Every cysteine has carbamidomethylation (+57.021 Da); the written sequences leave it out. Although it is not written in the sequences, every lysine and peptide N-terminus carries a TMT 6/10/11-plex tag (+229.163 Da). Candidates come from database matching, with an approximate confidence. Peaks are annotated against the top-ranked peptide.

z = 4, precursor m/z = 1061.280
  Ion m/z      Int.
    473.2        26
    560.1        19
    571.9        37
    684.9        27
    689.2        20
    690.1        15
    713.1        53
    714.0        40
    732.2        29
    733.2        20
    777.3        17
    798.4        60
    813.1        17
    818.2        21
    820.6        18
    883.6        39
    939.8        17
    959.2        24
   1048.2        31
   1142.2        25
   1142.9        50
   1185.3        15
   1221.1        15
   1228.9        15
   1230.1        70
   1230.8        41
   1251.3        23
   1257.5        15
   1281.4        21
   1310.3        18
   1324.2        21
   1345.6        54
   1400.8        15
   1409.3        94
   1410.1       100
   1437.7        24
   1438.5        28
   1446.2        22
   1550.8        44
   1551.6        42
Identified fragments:
473.2 y2
560.1 y3
571.9 y8²⁺
684.9 y10²⁺
689.2 y4
713.1 y11²⁺
732.2 b4
777.3 y12²⁺
798.4 b12²⁺
813.1 y13²⁺
818.2 y5
820.6 y21³⁺
1221.1 y21-H2O²⁺
1230.1 y21²⁺
1324.2 y23²⁺
1345.6 b23²⁺
1409.3 b24²⁺
1437.7 b25²⁺
1438.5 a11
1550.8 b27²⁺
Sequence: YEPIPFSASMNESTPTGITDHIAQGPEPNLEESPK
ID confidence: 90%
Mods: only the fixed ones; Calculated monoisotopic mass: 4241.0880 Da; Protein match: OCIA domain-containing protein 1 (Ociad1, Q9CRD0); Position in protein: 161-195; Precursor neutral mass: 4241.091 Da

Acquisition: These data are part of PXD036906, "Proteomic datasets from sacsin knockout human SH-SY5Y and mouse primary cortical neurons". Species: Mus musculus. Enzyme: trypsin. The data were collected using CID fragmentation. Fragment tolerance: 0.5 m/z.